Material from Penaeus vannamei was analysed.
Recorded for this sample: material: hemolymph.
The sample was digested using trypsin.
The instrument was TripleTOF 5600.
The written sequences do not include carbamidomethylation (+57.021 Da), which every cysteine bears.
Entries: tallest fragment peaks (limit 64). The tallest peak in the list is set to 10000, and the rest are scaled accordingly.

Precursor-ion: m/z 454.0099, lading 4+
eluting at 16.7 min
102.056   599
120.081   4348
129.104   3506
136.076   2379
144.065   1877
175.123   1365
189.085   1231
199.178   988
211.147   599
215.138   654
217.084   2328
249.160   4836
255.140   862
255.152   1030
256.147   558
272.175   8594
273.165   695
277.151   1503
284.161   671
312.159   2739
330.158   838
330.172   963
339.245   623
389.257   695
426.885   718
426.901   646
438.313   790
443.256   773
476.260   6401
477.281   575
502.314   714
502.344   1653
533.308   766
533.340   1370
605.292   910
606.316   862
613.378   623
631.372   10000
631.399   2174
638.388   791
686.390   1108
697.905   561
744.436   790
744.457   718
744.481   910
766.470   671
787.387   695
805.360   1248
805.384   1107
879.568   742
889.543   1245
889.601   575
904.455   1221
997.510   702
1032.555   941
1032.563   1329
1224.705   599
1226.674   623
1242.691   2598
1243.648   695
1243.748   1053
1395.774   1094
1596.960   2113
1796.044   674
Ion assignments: imm. E = 102.056, imm. F = 120.081, y1 = 175.123, a2 = 189.085, b2 = 217.084, y2-NH3 = 255.152, y2 = 272.175, b3-H2O = 312.159, y6-NH3^2 = 330.158, b3 = 330.172, int. PIKV = 438.313, b4 = 443.256, y4 = 476.260, y5 = 605.292, int. PIKVEA = 638.388, b13^2 = 697.905, y7-H2O = 787.387, y7 = 805.384, y8 = 904.455, y9 = 1032.555, y11-H2O = 1224.705, y11 = 1242.691, y14 = 1596.960
ID: DTLIKPIKVEAEGFPR
Conf.: confident, 99%
Alternatives: none in contention
Modified residues: none; Calculated monoisotopic mass: 1812.0145 Da; Mass error: -2.2 ppm; Matched intensity: 44%; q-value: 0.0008; Measured neutral mass: 1812.010 Da